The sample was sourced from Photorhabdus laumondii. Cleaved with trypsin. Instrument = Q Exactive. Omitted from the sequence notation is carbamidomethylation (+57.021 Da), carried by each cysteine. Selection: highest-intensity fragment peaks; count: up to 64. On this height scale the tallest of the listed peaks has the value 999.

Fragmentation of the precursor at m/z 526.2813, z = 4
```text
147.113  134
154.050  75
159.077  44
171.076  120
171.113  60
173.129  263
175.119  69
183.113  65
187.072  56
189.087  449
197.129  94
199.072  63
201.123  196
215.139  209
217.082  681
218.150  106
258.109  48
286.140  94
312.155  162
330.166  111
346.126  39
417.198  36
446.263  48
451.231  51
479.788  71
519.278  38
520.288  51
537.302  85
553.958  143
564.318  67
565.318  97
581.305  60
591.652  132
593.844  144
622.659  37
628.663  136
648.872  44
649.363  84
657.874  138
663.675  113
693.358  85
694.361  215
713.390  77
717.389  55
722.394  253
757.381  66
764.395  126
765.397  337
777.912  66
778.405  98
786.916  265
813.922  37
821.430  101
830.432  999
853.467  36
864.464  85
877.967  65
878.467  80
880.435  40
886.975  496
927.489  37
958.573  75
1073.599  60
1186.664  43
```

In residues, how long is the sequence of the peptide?
The peptide has 18 residues.

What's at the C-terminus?
It is lysine (K).

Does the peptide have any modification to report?
None to report.

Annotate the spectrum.
y14++ at 830.43 | int. SE at 217.08 | y15++ at 886.98 | int. SE-CO at 189.09 | y13++ at 786.92 | a2+ at 173.13 | y12++ at 722.39 | b2+ at 201.12 | b3-H2O+ at 312.16 | y10++ at 593.84 | y14+++ at 553.96 | y11++ at 657.87 | y1+ at 147.11 | y15+++ at 591.65 | y17+++ at 663.68 | b3+ at 330.17 | y2+ at 218.15 | y14-H2O++ at 821.43 | y13-NH3++ at 778.41 | y9++ at 537.30 | b12++ at 693.36 | y11-NH3++ at 649.36 | y15-NH3++ at 878.47 | y12-H2O++ at 713.39 | y8+ at 958.57 | y8++ at 479.79 | y13-H2O++ at 777.91 | b2-H2O+ at 183.11 | y15-H2O++ at 877.97 | int. SE-H2O at 199.07 | int. VA at 171.11 | y9+ at 1073.60 | y6+ at 717.39 | y4+ at 446.26 | int. EQ at 258.11 | y11-H2O++ at 648.87 | int. SEE at 346.13 | int. SELS at 417.20

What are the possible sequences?
ISELSEEQIDKLRDEVAK
Certainty: near certain
Probable co-eluting peptide: ADVAEIFER [z=2] - y1+ at 175.12 | b2+ at 187.07 | b3+ at 286.14 | y3+ at 451.23 | y4+ at 564.32 | y6+ at 764.40